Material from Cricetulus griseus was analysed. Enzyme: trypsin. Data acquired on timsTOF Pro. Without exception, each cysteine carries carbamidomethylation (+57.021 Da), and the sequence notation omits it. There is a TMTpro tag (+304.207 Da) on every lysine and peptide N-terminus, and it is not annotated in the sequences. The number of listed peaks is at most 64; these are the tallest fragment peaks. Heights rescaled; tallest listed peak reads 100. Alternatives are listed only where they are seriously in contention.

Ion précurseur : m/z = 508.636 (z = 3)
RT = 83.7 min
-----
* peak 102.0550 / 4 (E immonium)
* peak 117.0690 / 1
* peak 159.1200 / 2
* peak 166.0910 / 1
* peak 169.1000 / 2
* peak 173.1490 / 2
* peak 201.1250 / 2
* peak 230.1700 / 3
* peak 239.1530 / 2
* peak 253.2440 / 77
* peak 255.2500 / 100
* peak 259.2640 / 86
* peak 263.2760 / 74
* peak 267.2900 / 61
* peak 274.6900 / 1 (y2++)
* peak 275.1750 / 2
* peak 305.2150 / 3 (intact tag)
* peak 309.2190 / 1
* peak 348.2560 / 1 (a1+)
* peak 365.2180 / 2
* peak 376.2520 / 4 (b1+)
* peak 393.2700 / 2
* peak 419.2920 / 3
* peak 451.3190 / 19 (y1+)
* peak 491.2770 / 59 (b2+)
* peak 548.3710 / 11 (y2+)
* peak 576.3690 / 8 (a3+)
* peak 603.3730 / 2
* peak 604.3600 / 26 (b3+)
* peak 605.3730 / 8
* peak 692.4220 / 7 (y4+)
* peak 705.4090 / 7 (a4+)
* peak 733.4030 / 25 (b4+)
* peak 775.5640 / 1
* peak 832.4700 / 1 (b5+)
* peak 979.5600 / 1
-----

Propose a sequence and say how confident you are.
ADIEVSGPK - high

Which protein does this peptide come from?
Neuroblast differentiation-associated protein AHNAK isoform X20 (Ahnak, A0A9J7GVT0), residues 1281 to 1289 (other genes whose proteins hold it: 1).